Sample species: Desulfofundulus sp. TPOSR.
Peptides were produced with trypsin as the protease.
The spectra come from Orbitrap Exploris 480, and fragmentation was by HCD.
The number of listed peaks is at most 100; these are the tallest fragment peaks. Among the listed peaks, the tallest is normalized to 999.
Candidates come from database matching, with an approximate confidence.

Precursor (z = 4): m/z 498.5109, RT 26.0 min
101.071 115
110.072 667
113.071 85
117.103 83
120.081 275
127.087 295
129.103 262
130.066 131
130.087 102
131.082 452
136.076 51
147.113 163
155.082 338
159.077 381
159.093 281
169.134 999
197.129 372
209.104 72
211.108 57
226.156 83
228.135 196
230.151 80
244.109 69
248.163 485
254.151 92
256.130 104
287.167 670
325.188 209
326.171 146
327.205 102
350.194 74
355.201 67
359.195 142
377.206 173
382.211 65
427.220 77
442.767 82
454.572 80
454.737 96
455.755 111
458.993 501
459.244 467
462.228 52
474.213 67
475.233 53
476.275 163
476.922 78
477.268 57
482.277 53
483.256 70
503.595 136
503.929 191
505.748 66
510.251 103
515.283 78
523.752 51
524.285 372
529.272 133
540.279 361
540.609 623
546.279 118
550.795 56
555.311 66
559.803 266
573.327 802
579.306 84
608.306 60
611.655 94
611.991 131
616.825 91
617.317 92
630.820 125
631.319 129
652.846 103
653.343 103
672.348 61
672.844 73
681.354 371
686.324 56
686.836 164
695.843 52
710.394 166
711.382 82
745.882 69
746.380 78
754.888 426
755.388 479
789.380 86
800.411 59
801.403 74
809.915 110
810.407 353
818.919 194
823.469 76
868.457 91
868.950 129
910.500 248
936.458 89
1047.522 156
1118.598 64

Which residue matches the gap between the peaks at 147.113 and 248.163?
They sit 101.050 apart, and that matches threonine (T) (residue mass 101.048).

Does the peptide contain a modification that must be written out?
Nope.

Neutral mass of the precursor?
1990.014 Da, i.e. (m/z − 1.00728) × 4.

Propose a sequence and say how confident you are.
1. TGPVQFGWAHSLHPVETK: 0.99

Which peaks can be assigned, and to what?
101.071  Q immonium
110.072  H immonium
120.081  F immonium
127.087  int(GP-CO)
129.103  y1-H2O
130.087  y1-NH3
131.082  a2
147.113  y1
155.082  int(GP)
159.077  b2
159.093  W immonium
169.134  int(PV-CO)
197.129  int(PV)
209.104  int(AH)
228.135  a3
230.151  y2-H2O
244.109  int(GW)
248.163  y2
254.151  int(GPV)
256.130  b3
287.167  y5 2+
325.188  int(PVQ)
326.171  int(PVE)
327.205  a4
355.201  b4
359.195  y3-H2O
377.206  y3
382.211  int(GPVQ)
427.220  int(PVET)
454.572  y12 3+
455.755  y8 2+
458.993  y16 4+
459.244  y4-NH3
476.275  y4
483.256  b5
503.595  y13 3+
503.929  y13 3+ isotope
515.283  y9-H2O 2+
524.285  y9 2+
546.279  y14 3+
550.795  y10-H2O 2+
555.311  y5-H2O
559.803  y10 2+
573.327  y5
579.306  y15 3+
611.655  y16 3+
611.991  y16 3+ isotope
652.846  y11 2+
653.343  y11 2+ isotope
672.348  y12-H2O 2+
672.844  y12-NH3 2+
681.354  y12 2+
745.882  y13-H2O 2+
746.380  y13-NH3 2+
754.888  y13 2+
755.388  y13 2+ isotope
809.915  y14-H2O 2+
810.407  y14-NH3 2+
818.919  y14 2+
823.469  y7
868.457  y15 2+
910.500  y8
1118.598  y10